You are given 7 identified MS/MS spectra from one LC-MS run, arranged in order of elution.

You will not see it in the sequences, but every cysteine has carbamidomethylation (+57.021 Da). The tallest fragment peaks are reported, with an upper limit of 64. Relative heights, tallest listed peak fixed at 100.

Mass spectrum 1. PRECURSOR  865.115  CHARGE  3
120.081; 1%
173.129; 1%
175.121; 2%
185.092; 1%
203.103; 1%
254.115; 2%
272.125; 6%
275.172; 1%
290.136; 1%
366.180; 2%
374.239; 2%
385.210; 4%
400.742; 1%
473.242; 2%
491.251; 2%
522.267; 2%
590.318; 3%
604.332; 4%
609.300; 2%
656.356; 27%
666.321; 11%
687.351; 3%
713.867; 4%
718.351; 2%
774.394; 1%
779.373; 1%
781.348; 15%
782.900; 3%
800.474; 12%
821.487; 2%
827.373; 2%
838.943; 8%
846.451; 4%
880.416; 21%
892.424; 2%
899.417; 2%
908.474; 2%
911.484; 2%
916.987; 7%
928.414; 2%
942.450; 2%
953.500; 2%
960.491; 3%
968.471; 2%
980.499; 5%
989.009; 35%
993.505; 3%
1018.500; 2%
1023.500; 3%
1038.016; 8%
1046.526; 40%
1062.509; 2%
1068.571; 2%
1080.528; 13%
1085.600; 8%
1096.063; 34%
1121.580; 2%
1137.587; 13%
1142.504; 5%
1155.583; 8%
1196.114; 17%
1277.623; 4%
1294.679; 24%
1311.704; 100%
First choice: TTSIVDGSGVLHDPEGLDINELRR
P(correct): 0.99
Lower-ranked matches: none in contention
Fragment matches:
120.081; 1% [?]
173.129; 1% [?]
175.121; 2% [y1]
185.092; 1% [b2-18]
203.103; 1% [b2]
254.115; 2% [?]
272.125; 6% [b3-18]
275.172; 1% [?]
290.136; 1% [b3]
366.180; 2% [internal LHD]
374.239; 2% [?]
385.210; 4% [b4-18]
400.742; 1% [y6^2]
473.242; 2% [?]
491.251; 2% [?]
522.267; 2% [?]
590.318; 3% [?]
604.332; 4% [?]
609.300; 2% [?]
656.356; 27% [y11^2]
666.321; 11% [?]
687.351; 3% [?]
713.867; 4% [y12^2]
718.351; 2% [?]
774.394; 1% [?]
779.373; 1% [?]
781.348; 15% [?]
782.900; 3% [?]
800.474; 12% [y6]
821.487; 2% [?]
827.373; 2% [?]
838.943; 8% [y14^2]
846.451; 4% [?]
880.416; 21% [?]
892.424; 2% [?]
899.417; 2% [?]
908.474; 2% [y16-17^2]
911.484; 2% [?]
916.987; 7% [y16^2]
928.414; 2% [?]
942.450; 2% [?]
953.500; 2% [?]
960.491; 3% [y17^2]
968.471; 2% [?]
980.499; 5% [y18-17^2]
989.009; 35% [y18^2]
993.505; 3% [?]
1018.500; 2% [?]
1023.500; 3% [?]
1038.016; 8% [y19-17^2]
1046.526; 40% [y19^2]
1062.509; 2% [?]
1068.571; 2% [y9-17]
1080.528; 13% [?]
1085.600; 8% [y9]
1096.063; 34% [y20^2]
1121.580; 2% [?]
1137.587; 13% [?]
1142.504; 5% [?]
1155.583; 8% [?]
1196.114; 17% [y22^2]
1277.623; 4% [?]
1294.679; 24% [y11-17]
1311.704; 100% [y11]

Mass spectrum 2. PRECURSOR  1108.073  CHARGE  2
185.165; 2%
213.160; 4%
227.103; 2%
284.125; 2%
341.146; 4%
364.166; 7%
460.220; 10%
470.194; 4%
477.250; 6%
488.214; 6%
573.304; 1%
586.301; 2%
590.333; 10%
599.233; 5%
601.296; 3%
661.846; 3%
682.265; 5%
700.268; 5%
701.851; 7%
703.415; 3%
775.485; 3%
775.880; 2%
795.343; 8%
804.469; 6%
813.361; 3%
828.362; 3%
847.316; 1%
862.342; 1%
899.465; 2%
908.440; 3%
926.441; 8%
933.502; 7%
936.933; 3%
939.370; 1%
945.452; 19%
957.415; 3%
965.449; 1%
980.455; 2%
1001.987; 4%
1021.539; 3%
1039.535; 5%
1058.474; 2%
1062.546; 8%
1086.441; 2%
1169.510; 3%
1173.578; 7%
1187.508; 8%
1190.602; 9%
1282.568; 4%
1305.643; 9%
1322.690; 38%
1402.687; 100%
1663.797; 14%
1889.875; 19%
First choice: LVIPEGGFPDQEETILLGCK
P(correct): 0.99
Lower-ranked matches: none in contention
Fragment matches:
185.165; 2% [a2]
213.160; 4% [b2]
227.103; 2% [internal PE]
284.125; 2% [internal PEG]
341.146; 4% [internal PDQ]
364.166; 7% [y3]
460.220; 10% [y4-17]
470.194; 4% [?]
477.250; 6% [y4]
488.214; 6% [internal FPDQ]
573.304; 1% [y5-17]
586.301; 2% [?]
590.333; 10% [y5]
599.233; 5% [internal PDQEE]
601.296; 3% [?]
661.846; 3% [?]
682.265; 5% [?]
700.268; 5% [?]
701.851; 7% [y12^2]
703.415; 3% [y6]
775.485; 3% [?]
775.880; 2% [?]
795.343; 8% [?]
804.469; 6% [y7]
813.361; 3% [?]
828.362; 3% [?]
847.316; 1% [?]
862.342; 1% [?]
899.465; 2% [?]
908.440; 3% [?]
926.441; 8% [?]
933.502; 7% [y8]
936.933; 3% [y17-17^2]
939.370; 1% [?]
945.452; 19% [y17^2]
957.415; 3% [?]
965.449; 1% [?]
980.455; 2% [?]
1001.987; 4% [y18^2]
1021.539; 3% [?]
1039.535; 5% [?]
1058.474; 2% [?]
1062.546; 8% [y9]
1086.441; 2% [?]
1169.510; 3% [?]
1173.578; 7% [y10-17]
1187.508; 8% [?]
1190.602; 9% [y10]
1282.568; 4% [?]
1305.643; 9% [y11]
1322.690; 38% [?]
1402.687; 100% [y12]
1663.797; 14% [y15]
1889.875; 19% [y17]

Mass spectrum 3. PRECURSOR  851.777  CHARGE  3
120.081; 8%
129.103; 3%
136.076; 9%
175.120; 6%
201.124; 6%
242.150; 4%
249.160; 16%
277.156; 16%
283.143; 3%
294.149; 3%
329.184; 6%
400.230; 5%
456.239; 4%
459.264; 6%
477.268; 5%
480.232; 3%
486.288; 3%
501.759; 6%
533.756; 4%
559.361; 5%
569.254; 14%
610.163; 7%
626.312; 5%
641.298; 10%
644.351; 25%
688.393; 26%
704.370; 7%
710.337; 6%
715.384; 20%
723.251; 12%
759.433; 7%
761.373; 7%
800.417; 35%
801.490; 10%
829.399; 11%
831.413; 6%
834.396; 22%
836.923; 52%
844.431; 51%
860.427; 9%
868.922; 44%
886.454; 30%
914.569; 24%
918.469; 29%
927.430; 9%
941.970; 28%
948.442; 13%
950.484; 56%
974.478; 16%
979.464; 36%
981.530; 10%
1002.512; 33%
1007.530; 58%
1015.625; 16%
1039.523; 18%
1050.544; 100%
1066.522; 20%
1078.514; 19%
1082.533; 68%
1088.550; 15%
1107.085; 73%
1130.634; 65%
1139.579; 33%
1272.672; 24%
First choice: YLISLQVSQQVIDFSM[+15.9949]ERPAGR
P(correct): 0.90
Lower-ranked matches: none in contention
Fragment matches:
120.081; 8% [immonium F]
129.103; 3% [?]
136.076; 9% [immonium Y]
175.120; 6% [y1]
201.124; 6% [?]
242.150; 4% [?]
249.160; 16% [a2]
277.156; 16% [b2]
283.143; 3% [?]
294.149; 3% [?]
329.184; 6% [?]
400.230; 5% [y4]
456.239; 4% [?]
459.264; 6% [b4-18]
477.268; 5% [b4]
480.232; 3% [?]
486.288; 3% [?]
501.759; 6% [y9-64^2]
533.756; 4% [y9^2]
559.361; 5% [?]
569.254; 14% [?]
610.163; 7% [?]
626.312; 5% [?]
641.298; 10% [?]
644.351; 25% [?]
688.393; 26% [?]
704.370; 7% [?]
710.337; 6% [?]
715.384; 20% [?]
723.251; 12% [?]
759.433; 7% [?]
761.373; 7% [y13^2]
800.417; 35% [?]
801.490; 10% [?]
829.399; 11% [?]
831.413; 6% [?]
834.396; 22% [?]
836.923; 52% [y15-64^2]
844.431; 51% [?]
860.427; 9% [?]
868.922; 44% [y15^2]
886.454; 30% [y16-64^2]
914.569; 24% [?]
918.469; 29% [y16^2]
927.430; 9% [?]
941.970; 28% [?]
948.442; 13% [?]
950.484; 56% [?]
974.478; 16% [?]
979.464; 36% [?]
981.530; 10% [?]
1002.512; 33% [y9-64]
1007.530; 58% [?]
1015.625; 16% [?]
1039.523; 18% [?]
1050.544; 100% [y19-64^2]
1066.522; 20% [y9]
1078.514; 19% [?]
1082.533; 68% [y19^2]
1088.550; 15% [?]
1107.085; 73% [?]
1130.634; 65% [?]
1139.579; 33% [?]
1272.672; 24% [?]

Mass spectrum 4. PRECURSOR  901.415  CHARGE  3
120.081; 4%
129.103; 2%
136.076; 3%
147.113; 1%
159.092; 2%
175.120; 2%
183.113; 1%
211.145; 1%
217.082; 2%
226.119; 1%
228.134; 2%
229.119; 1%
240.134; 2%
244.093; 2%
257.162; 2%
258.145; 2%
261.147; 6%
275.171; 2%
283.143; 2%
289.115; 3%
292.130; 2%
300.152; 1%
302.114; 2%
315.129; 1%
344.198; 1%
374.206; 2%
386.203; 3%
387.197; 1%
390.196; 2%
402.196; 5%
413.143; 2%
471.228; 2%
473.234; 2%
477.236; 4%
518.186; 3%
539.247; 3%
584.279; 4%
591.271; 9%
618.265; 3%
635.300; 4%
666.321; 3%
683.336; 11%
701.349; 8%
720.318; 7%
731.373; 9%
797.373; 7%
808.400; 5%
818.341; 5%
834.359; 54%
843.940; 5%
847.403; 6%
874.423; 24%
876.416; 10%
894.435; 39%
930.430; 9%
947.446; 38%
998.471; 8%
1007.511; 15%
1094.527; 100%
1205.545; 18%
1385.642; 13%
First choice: SSNLAEVVSEWDYQFINENSDQK
P(correct): 0.99
Lower-ranked matches: none in contention
Fragment matches:
120.081; 4% [immonium F]
129.103; 2% [y1-18]
136.076; 3% [immonium Y]
147.113; 1% [y1]
159.092; 2% [immonium W]
175.120; 2% [?]
183.113; 1% [?]
211.145; 1% [?]
217.082; 2% [internal SE]
226.119; 1% [?]
228.134; 2% [internal NL]
229.119; 1% [internal EV]
240.134; 2% [?]
244.093; 2% [internal NE]
257.162; 2% [y2-18]
258.145; 2% [y2-17]
261.147; 6% [?]
275.171; 2% [y2]
283.143; 2% [?]
289.115; 3% [b3]
292.130; 2% [internal YQ]
300.152; 1% [?]
302.114; 2% [internal WD]
315.129; 1% [?]
344.198; 1% [?]
374.206; 2% [a4]
386.203; 3% [internal SNLA]
387.197; 1% [?]
390.196; 2% [y3]
402.196; 5% [b4]
413.143; 2% [?]
471.228; 2% [?]
473.234; 2% [b5]
477.236; 4% [y4]
518.186; 3% [internal SEWD]
539.247; 3% [y9-17^2]
584.279; 4% [b6-18]
591.271; 9% [y5]
618.265; 3% [?]
635.300; 4% [?]
666.321; 3% [?]
683.336; 11% [b7-18]
701.349; 8% [b7]
720.318; 7% [y6]
731.373; 9% [?]
797.373; 7% [?]
808.400; 5% [?]
818.341; 5% [?]
834.359; 54% [y7]
843.940; 5% [?]
847.403; 6% [?]
874.423; 24% [?]
876.416; 10% [?]
894.435; 39% [?]
930.430; 9% [y8-17]
947.446; 38% [y8]
998.471; 8% [b10-18]
1007.511; 15% [?]
1094.527; 100% [y9]
1205.545; 18% [y10-17]
1385.642; 13% [y11]

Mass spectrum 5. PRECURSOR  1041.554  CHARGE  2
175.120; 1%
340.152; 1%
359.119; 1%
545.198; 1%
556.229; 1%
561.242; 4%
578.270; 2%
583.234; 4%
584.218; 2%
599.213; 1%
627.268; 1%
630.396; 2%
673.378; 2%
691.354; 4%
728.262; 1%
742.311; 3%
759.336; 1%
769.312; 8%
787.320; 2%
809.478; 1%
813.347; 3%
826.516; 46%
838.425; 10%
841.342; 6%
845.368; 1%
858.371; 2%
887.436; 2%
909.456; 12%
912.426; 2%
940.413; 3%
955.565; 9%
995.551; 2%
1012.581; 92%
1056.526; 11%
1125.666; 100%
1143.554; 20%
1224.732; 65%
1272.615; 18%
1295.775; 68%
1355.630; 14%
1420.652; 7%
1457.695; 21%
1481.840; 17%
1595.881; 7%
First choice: ELDENWAVLGEPVQTLLR
P(correct): 0.99
Lower-ranked matches: none in contention
Fragment matches:
175.120; 1% [y1]
340.152; 1% [b3-18]
359.119; 1% [internal DEN]
545.198; 1% [internal DENW]
556.229; 1% [?]
561.242; 4% [?]
578.270; 2% [?]
583.234; 4% [b5-18]
584.218; 2% [b5-17]
599.213; 1% [?]
627.268; 1% [?]
630.396; 2% [y5]
673.378; 2% [?]
691.354; 4% [?]
728.262; 1% [?]
742.311; 3% [?]
759.336; 1% [a6]
769.312; 8% [b6-18]
787.320; 2% [b6]
809.478; 1% [y7-17]
813.347; 3% [?]
826.516; 46% [y7]
838.425; 10% [?]
841.342; 6% [b7-17]
845.368; 1% [?]
858.371; 2% [b7]
887.436; 2% [?]
909.456; 12% [?]
912.426; 2% [?]
940.413; 3% [b8-17]
955.565; 9% [y8]
995.551; 2% [y9-17]
1012.581; 92% [y9]
1056.526; 11% [?]
1125.666; 100% [y10]
1143.554; 20% [?]
1224.732; 65% [y11]
1272.615; 18% [?]
1295.775; 68% [y12]
1355.630; 14% [?]
1420.652; 7% [?]
1457.695; 21% [?]
1481.840; 17% [y13]
1595.881; 7% [y14]

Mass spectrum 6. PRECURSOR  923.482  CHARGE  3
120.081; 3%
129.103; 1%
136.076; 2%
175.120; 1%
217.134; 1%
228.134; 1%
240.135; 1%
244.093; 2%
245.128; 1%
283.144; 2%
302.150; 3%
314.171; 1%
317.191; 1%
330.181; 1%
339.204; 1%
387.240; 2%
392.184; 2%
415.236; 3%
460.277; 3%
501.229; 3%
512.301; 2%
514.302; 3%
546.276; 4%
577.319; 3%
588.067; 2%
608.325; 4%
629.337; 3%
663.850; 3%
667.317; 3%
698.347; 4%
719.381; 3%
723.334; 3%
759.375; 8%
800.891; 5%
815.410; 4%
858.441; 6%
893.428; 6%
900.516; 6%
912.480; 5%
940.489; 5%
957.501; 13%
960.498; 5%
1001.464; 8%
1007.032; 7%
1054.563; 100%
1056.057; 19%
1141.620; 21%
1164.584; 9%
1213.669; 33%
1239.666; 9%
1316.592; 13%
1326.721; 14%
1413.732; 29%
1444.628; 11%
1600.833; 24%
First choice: NEPFGIVVLEAWSSGKPVVATNSGGPR
P(correct): 0.90
Lower-ranked matches: none in contention
Fragment matches:
120.081; 3% [immonium F]
129.103; 1% [?]
136.076; 2% [?]
175.120; 1% [y1]
217.134; 1% [internal PF-28]
228.134; 1% [?]
240.135; 1% [?]
244.093; 2% [b2]
245.128; 1% [internal PF]
283.144; 2% [?]
302.150; 3% [internal PFG]
314.171; 1% [internal LEA]
317.191; 1% [?]
330.181; 1% [?]
339.204; 1% [?]
387.240; 2% [?]
392.184; 2% [?]
415.236; 3% [internal PFGI]
460.277; 3% [?]
501.229; 3% [?]
512.301; 2% [?]
514.302; 3% [internal PFGIV]
546.276; 4% [?]
577.319; 3% [?]
588.067; 2% [?]
608.325; 4% [?]
629.337; 3% [?]
663.850; 3% [y14^2]
667.317; 3% [?]
698.347; 4% [?]
719.381; 3% [?]
723.334; 3% [?]
759.375; 8% [y8]
800.891; 5% [?]
815.410; 4% [?]
858.441; 6% [y9]
893.428; 6% [?]
900.516; 6% [?]
912.480; 5% [?]
940.489; 5% [y10-17]
957.501; 13% [y10]
960.498; 5% [?]
1001.464; 8% [?]
1007.032; 7% [?]
1054.563; 100% [y11]
1056.057; 19% [y21^2]
1141.620; 21% [?]
1164.584; 9% [?]
1213.669; 33% [?]
1239.666; 9% [y13]
1316.592; 13% [?]
1326.721; 14% [y14]
1413.732; 29% [y15]
1444.628; 11% [?]
1600.833; 24% [?]

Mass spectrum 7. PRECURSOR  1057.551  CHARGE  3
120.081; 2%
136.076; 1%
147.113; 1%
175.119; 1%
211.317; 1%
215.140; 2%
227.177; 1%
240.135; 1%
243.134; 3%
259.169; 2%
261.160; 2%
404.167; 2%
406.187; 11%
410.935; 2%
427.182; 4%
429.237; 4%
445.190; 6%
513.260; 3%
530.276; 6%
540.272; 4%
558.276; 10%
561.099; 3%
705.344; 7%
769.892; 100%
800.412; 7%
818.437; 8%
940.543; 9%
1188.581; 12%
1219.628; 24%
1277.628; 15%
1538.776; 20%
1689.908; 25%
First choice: IESDLIFLGLVGLM[+15.9949]DPPRPEVSAAIDACR
P(correct): 0.90
Lower-ranked matches: none in contention
Fragment matches:
120.081; 2% [immonium F]
136.076; 1% [?]
147.113; 1% [?]
175.119; 1% [y1]
211.317; 1% [?]
215.140; 2% [a2]
227.177; 1% [internal LI]
240.135; 1% [?]
243.134; 3% [b2]
259.169; 2% [?]
261.160; 2% [internal IF]
404.167; 2% [?]
406.187; 11% [y3]
410.935; 2% [?]
427.182; 4% [b4-18]
429.237; 4% [internal SDLI]
445.190; 6% [b4]
513.260; 3% [?]
530.276; 6% [?]
540.272; 4% [b5-18]
558.276; 10% [b5]
561.099; 3% [?]
705.344; 7% [y6]
769.892; 100% [y14^2]
800.412; 7% [b7-18]
818.437; 8% [b7]
940.543; 9% [?]
1188.581; 12% [y11]
1219.628; 24% [?]
1277.628; 15% [?]
1538.776; 20% [y14]
1689.908; 25% [?]

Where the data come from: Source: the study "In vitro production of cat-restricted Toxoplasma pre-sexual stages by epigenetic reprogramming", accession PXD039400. Species listed for the study: Homo sapiens and Toxoplasma gondii RH. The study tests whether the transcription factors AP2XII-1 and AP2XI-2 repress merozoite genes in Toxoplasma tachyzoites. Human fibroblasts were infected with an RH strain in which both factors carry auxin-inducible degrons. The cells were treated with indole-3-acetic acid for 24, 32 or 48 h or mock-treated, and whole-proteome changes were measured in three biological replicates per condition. Infected human fibroblasts were lysed in cell lysis buffer. Proteins were stacked on a NuPAGE gel and digested in-gel with trypsin. NanoLC-MS/MS used a 200 cm µPAC column, a 360-min gradient and a Q Exactive HF. The sample: strain: RH AP2XII-1 mAID / AP2XI-2 mAID; material: infected human foreskin fibroblast cells; genotype: AP2XII-1 and AP2XI-2 conditional double knockdown (auxin-inducible degron); treatment: indole-3-acetic acid (AP2 depletion); time: 48 h; medium: DMEM with 10% fetal bovine serum. The digestion used trypsin. Measurements were performed with Q Exactive HF as the instrument.